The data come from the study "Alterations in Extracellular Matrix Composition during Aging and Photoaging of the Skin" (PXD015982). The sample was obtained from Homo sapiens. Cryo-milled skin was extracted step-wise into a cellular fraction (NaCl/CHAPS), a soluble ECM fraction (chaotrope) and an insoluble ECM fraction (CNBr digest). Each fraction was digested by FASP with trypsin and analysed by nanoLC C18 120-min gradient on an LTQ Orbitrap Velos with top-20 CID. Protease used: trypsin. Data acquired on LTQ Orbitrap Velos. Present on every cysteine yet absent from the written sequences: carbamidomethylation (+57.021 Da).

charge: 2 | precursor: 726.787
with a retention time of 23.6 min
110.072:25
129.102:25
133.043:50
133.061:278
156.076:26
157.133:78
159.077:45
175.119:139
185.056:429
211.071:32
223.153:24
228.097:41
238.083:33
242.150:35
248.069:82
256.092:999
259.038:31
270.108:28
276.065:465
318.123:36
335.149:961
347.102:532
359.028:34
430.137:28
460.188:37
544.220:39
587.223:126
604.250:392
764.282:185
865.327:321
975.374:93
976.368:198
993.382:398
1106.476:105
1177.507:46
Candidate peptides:
#1 DCAIQTCPGDCR (0.99)
Mods: only the fixed ones | Molecular formula: C54H89N19O22S3 | Bonds covered: 8 of 11 | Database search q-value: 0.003 | Measured neutral mass: 1451.559 Da
Interpreted peaks: 175.119 y1 | 335.149 y2 | 604.250 y5 | 764.282 y6 | 865.327 y7 | 993.382 y8 | 1106.476 y9 | 1177.507 y10 | 276.065 b2 | 347.102 b3 | 460.188 b4 | 318.123 y2-17 | 587.223 y5-17 | 975.374 y8-18 | 976.368 y8-17 | 248.069 a2 | 242.150 internal IQ | 270.108 internal PGD | 430.137 internal CPGD | 133.043 Imm-C(cam)